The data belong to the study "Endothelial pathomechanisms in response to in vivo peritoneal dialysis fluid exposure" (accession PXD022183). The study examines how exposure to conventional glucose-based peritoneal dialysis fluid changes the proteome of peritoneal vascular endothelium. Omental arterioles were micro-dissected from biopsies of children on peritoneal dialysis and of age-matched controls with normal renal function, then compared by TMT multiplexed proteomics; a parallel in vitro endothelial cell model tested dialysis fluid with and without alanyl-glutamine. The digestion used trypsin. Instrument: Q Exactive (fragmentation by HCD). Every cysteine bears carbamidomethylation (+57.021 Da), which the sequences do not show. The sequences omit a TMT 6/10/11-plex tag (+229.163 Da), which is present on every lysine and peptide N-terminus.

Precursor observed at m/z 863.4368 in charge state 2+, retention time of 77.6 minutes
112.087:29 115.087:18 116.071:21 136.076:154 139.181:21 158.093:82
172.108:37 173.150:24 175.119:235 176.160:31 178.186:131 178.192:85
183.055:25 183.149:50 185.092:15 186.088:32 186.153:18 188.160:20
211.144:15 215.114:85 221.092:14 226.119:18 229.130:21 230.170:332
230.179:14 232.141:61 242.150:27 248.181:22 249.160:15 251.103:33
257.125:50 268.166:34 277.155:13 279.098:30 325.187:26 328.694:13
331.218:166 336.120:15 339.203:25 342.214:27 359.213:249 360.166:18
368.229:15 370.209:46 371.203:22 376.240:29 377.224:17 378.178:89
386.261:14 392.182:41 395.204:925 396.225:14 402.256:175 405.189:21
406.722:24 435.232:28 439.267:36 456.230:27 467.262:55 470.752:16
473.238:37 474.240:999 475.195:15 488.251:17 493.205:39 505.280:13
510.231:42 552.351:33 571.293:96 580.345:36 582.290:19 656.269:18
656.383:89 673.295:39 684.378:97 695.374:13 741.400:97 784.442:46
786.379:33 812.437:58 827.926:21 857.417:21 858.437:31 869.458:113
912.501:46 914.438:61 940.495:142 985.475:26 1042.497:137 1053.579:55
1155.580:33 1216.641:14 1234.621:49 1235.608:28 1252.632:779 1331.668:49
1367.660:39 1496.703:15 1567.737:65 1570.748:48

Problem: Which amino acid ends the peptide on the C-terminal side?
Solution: It is arginine (R).

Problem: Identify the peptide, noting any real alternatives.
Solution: EDPIGAGALYDYGR [99%]

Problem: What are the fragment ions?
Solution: 474.240 -> b2, 395.204 -> y3, 1252.632 -> y12, 230.170 -> cleaved tag, 359.213 -> b1, 175.119 -> y1, 331.218 -> a1, 136.076 -> immonium Y, 940.495 -> b8, 1042.497 -> y10, 869.458 -> b7, 684.378 -> b4, 741.400 -> b5, 571.293 -> b3, 656.383 -> a4, 378.178 -> y3-NH3, 215.114 -> y2-NH3, 158.093 -> y1-NH3, 914.438 -> y8, 232.141 -> y2, 812.437 -> b6, 467.262 -> internal PIGAGA, 1053.579 -> b9, 183.149 -> internal PI-CO, 257.125 -> internal GAGA, 1234.621 -> y12-H2O, 1331.668 -> b11, 912.501 -> a8, 784.442 -> a6, 510.231 -> y4, 392.182 -> internal LYD, 493.205 -> y4-NH3, 1367.660 -> y13, 673.295 -> y5, 268.166 -> internal PIG, 1155.580 -> y11, 251.103 -> internal YD-CO, 786.379 -> y6, 186.088 -> internal GAG, 279.098 -> internal YD, 112.087 -> immonium R-NH3, 1235.608 -> y12-NH3, 456.230 -> b2-H2O, 242.150 -> internal IGA, 985.475 -> y9, 339.203 -> internal PIGA, 857.417 -> y7, 656.269 -> y5-NH3, 211.144 -> internal PI, 249.160 -> internal LY-CO, 336.120 -> internal DYG, 396.225 -> internal PIGAG, 1216.641 -> b10, 221.092 -> internal YG, 277.155 -> internal LY

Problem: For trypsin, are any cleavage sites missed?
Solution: Missed cleavages: none.